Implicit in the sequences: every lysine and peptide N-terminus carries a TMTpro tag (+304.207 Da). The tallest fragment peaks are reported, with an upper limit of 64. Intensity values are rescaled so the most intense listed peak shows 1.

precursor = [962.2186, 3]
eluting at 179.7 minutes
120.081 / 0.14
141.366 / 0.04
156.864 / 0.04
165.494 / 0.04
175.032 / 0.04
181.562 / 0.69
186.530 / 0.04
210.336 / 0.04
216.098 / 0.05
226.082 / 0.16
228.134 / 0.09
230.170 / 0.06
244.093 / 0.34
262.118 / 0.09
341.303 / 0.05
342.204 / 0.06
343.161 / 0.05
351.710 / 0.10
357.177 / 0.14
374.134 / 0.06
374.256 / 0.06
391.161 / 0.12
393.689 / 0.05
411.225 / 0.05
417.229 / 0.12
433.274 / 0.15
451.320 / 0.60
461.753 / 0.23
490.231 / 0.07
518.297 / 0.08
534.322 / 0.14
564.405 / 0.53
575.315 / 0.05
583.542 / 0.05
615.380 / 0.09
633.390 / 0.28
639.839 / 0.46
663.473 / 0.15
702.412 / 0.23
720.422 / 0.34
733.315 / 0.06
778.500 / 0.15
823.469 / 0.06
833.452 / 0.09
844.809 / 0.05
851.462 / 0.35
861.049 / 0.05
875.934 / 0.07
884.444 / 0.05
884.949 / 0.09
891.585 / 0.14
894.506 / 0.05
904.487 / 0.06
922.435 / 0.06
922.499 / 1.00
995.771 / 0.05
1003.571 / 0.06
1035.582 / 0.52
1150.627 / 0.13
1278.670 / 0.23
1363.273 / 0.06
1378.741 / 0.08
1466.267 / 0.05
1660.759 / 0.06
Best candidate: QTVSMAINEVFNELILDVLK
Conf.: 99%
Mods: only the fixed ones | Monoisotopic mass: 2883.6277 Da | Mass error: +2.2 ppm | Share of listed intensity explained: 67% | Backbone bonds with an ion: 13 of 19 | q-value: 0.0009 | Protein: Switch-associated protein 70 (SWAP70, Q9UH65) | Position in protein: 194-213 | Order not fixed by the main ion series: N8-E9, V10-I15
Ions assigned:
451.320	y1+
564.405	y2+
663.473	y3+
778.500	y4+
891.585	y5+
433.274	b1+
534.322	b2+
633.390	b3+
720.422	b4+
851.462	b5+
922.499	b6+
1035.582	b7+
1278.670	b9+
615.380	b3-H2O+
702.412	b4-H2O+
833.452	b5-H2O+
904.487	b6-H2O+
823.469	a5+
894.506	a6+
216.098	int. NE-CO
226.082	int. NE-H2O
228.134	int. IN
244.093	int. NE
262.118	int. FN
342.204	int. ILD
343.161	int. NEV
357.177	int. INE
391.161	int. FNE
490.231	int. NEVF
120.081	imm(F)

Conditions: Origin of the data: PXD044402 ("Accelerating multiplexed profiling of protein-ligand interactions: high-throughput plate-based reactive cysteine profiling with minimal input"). The sample was sourced from Homo sapiens. Conditions of this sample: strain: HEK293T; material: cell lysate; extract: DBIA-labelled cysteine peptides, streptavidin enrichment. The proteins underwent trypsin digestion. Peptides were fragmented with HCD and the spectra were recorded on Orbitrap Eclipse.